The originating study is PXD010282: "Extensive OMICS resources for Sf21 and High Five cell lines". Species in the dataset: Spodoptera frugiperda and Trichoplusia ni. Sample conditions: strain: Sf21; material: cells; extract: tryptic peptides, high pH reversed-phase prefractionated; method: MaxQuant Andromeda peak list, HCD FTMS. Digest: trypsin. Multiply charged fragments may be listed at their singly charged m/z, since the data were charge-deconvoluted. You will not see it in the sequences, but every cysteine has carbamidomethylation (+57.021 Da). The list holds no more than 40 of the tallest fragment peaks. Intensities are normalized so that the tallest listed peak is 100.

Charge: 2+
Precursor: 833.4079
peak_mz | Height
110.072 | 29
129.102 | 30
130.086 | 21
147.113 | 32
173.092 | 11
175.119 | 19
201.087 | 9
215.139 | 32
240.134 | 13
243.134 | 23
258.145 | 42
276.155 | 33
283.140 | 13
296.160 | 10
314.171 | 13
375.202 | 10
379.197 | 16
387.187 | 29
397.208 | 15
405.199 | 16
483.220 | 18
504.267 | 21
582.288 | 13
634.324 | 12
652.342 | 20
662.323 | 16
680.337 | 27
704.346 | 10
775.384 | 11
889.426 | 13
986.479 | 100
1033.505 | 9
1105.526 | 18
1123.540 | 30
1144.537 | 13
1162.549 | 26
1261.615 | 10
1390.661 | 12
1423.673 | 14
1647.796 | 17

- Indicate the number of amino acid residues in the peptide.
  15 residues.

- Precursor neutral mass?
  1664.801 Da, calculated as (m/z − 1.00728) × 2.

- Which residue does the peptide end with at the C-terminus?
  It is lysine (K).

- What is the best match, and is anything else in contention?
  ELATQHPNAAEVEEK
How sure: 99%

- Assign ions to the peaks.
  147.113: y1, 276.155: y2, 405.199: y3, 504.267: y4, 704.346: y6, 775.384: y7, 889.426: y8, 986.479: y9, 1123.540: y10, 1423.673: y13, 243.134: b2, 314.171: b3, 680.337: b6, 1033.505: b10, 1162.549: b11, 1261.615: b12, 1390.661: b13, 129.102: y1-H2O, 130.086: y1-NH3, 258.145: y2-H2O, 387.187: y3-H2O, 1105.526: y10-H2O, 296.160: b3-H2O, 397.208: b4-H2O, 662.323: b6-H2O, 1144.537: b11-H2O, 215.139: a2, 652.342: a6, 173.092: int. AT, 201.087: int. AE, 283.140: int. PNA, 483.220: int. PNAAE, 582.288: int. PNAAEV, 110.072: H immonium

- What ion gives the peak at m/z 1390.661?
  The signal at m/z 1390.661 is annotated b13: the first 13 residues (ELATQHPNAAEVE), charge 1+.

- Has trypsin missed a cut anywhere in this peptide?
  It has none.

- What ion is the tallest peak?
  m/z 986.479 = y9; the last 9 residues (PNAAEVEEK), charge 1+.